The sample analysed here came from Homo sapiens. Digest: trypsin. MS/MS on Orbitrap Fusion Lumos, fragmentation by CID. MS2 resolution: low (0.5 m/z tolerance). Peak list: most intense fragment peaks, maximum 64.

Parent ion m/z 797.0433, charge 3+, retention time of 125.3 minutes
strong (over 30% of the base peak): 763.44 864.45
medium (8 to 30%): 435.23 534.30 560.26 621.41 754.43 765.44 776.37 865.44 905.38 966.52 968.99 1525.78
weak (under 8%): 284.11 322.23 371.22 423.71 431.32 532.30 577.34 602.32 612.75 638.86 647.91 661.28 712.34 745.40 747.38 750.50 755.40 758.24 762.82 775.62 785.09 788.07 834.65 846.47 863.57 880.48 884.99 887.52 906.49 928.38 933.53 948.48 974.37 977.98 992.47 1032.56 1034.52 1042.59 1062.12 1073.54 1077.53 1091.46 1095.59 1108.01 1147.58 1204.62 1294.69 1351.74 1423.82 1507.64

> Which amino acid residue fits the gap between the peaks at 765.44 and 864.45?
Here the gap is 99.01, a match for valine (V) with its residue mass of 99.07.

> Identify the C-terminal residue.
Arginine, R.

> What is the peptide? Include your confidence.
(tmt)-ESMSTVPADFETDESVLM(ox)R, 99%

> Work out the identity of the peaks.
y2 (322.23), y3 (435.23), y4 (534.30), b3 (577.34), y5 (621.41), b10++ (647.91), b11++ (712.34), b5-H2O (747.38), y6 (750.50), b5 (765.44), b6-H2O (846.47), y15++ (863.57), b6 (864.45), y7 (865.44), b14++ (884.99), b15++ (928.38), a7 (933.53), y8-H2O (948.48), y8 (966.52), b16-H2O++ (968.99), b8 (1032.56), b17++ (1034.52), y9-H2O (1077.53), y9 (1095.59), b18++ (1108.01), b9 (1147.58), b10 (1294.69), b11 (1423.82), y13 (1525.78)

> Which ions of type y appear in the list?
y2, y3, y4, y5, y6, y7, y8, y9, y13 and y15.

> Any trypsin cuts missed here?
None.

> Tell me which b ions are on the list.
b3, b5, b6, b8, b9, b10, b11, b14, b15, b17 and b18.